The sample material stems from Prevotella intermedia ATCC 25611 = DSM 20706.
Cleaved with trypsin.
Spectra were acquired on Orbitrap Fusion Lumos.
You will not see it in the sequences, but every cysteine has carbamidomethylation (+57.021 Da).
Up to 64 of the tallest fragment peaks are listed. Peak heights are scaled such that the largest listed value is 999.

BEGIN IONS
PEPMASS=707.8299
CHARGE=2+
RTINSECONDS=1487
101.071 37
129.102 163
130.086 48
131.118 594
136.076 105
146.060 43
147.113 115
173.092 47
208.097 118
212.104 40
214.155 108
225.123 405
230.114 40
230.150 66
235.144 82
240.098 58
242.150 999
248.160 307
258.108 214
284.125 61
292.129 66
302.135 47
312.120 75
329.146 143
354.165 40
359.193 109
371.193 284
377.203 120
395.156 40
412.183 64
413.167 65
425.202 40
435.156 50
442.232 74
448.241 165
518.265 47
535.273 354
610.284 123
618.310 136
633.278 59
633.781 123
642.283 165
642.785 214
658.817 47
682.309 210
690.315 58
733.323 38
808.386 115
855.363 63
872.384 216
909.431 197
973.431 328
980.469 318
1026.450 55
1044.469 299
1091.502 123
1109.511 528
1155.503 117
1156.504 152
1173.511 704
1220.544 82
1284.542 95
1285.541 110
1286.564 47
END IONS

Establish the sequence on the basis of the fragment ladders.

Neutral precursor mass: 1413.645 Da, from m/z 707.8299 at charge 2+.

y series, reading in from the C-terminus, initial value water plus a proton (19.018):
y1 147.113: +128.095 = K
y2 248.160: +101.047 = T
y3 377.203: +129.043 = E
y4 448.241: +71.038 = A
y5 535.273: +87.032 = S
y6 682.309: +147.036 = M(+15.99)
y7 872.384: +190.075 = W(+3.99)
y8 973.431: +101.047 = T
y9 1044.469: +71.038 = A
y10 1173.511: +129.042 = E
The last y ion falls 241.14 short of MH+, which corresponds to a gap, perhaps L/I + Q

The b ladder begins at 1.007 (a proton) and is read from the N-terminus:
b2 242.150: +241.143 = a gap, perhaps L/I + Q
b3 371.193: +129.043 = E
b4 442.232: +71.039 = A

That gives {241.143}EATW[+3.9949]M[+15.9949]SAETK; these steps do not settle the rest.

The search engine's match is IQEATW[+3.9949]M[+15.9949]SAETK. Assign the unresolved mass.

241.143: IQ, 241.143 by calculation
The peptide's calculated mass is 1413.645 Da.

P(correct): 0.90
Labelled peaks:
- immonium Q, 101.07
- y1-H2O, 129.10
- y1-NH3, 130.09
- y1, 147.11
- internal AT, 173.09
- a2, 214.16
- b2-NH3, 225.12
- internal QE-CO, 230.11
- y2-H2O, 230.15
- internal QE-H2O, 240.10
- b2, 242.15
- y2, 248.16
- internal QE, 258.11
- internal EAT-H2O, 284.13
- internal TW[+3.9949], 292.13
- internal EAT, 302.14
- internal QEA, 329.15
- b3-NH3, 354.17
- y3-H2O, 359.19
- b3, 371.19
- y3, 377.20
- b4-NH3, 425.20
- internal M[+15.9949]SAE, 435.16
- b4, 442.23
- y4, 448.24
- y5, 535.27
- y6-CH4SO, 618.31
- y11-H2O^2, 642.28
- y11-H2O^2 M+1, 642.79
- y6, 682.31
- y7-CH4SO, 808.39
- y7-NH3, 855.36
- y7, 872.38
- y8-CH4SO, 909.43
- y8, 973.43
- y9-CH4SO, 980.47
- y9-H2O, 1026.45
- y9, 1044.47
- y10-CH4SO, 1109.51
- y10-H2O, 1155.50
- y10-H2O M+1, 1156.50
- y10, 1173.51
- y11-NH3, 1284.54
- y11-NH3 M+1, 1285.54